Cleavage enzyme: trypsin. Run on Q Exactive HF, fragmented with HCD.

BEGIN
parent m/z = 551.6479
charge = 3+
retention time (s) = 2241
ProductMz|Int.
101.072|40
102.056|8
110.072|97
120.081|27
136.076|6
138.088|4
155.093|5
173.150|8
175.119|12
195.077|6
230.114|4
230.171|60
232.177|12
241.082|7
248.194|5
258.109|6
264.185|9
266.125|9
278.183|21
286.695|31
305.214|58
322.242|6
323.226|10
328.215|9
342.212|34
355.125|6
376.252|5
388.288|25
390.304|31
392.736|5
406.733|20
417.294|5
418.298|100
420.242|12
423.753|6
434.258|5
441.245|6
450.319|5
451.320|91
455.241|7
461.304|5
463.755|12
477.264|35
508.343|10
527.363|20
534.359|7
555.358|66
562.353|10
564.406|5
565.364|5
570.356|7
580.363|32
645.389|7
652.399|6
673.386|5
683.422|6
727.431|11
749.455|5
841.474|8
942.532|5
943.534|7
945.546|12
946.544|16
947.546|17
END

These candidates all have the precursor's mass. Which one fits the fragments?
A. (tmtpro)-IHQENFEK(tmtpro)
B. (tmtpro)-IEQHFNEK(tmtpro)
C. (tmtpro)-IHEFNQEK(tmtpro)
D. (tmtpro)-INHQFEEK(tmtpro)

(tmtpro)-IHQENFEK(tmtpro), listed as A.

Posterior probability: 0.99
Fragment annotation: 451.32 = y1, 580.36 = y2, 727.43 = y3, 841.47 = y4, 418.30 = b1, 555.36 = b2, 278.18 = b2^2, 683.42 = b3, 342.21 = b3^2, 406.73 = b4^2, 463.76 = b5^2, 562.35 = y2-H2O, 455.24 = b5-NH3^2, 390.30 = a1, 527.36 = a2, 230.11 = internal QE-CO, 258.11 = internal QE, 266.13 = internal HQ, 101.07 = imm. Q, 102.06 = imm. E, 110.07 = imm. H, 120.08 = imm. F, 305.21 = tag ion